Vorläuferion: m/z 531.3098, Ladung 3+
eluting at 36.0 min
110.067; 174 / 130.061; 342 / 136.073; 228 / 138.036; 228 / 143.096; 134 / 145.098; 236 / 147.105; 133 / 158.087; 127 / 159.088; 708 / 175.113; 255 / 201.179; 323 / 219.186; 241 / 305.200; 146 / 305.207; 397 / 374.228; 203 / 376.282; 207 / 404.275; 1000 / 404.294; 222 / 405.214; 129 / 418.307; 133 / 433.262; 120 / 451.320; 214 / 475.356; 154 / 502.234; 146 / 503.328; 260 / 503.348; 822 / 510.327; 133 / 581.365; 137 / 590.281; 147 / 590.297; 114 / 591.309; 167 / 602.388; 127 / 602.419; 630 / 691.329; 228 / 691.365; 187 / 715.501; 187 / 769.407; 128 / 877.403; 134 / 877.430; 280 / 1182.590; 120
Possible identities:
1. (itraq8)-VVVLWTANTER (prob. 99%)
Theoretical neutral mass: 1590.9036 Da; Intensity explained: 38%; Cleavages seen: 7 of 10; Measured neutral mass: 1590.908 Da; Order not fixed by the main ion series: A7-N8, T9-R11
Peak assignments: b1 404.275; b2 503.348; b3 602.419; y6 691.329; a1 376.282; b4 715.501; a2 475.356; y4-NH3 502.234; y7 877.403; y3 405.214; y5 590.297

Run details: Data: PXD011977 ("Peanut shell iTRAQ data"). The sample comes from Arachis hypogaea. Sample conditions: run type: fraction series; material: shell; extract: high-pH reversed-phase peptide fraction; itraq channels: mixed treatment conditions. Protein cleavage by trypsin. Acquisition instrument: TripleTOF 5600.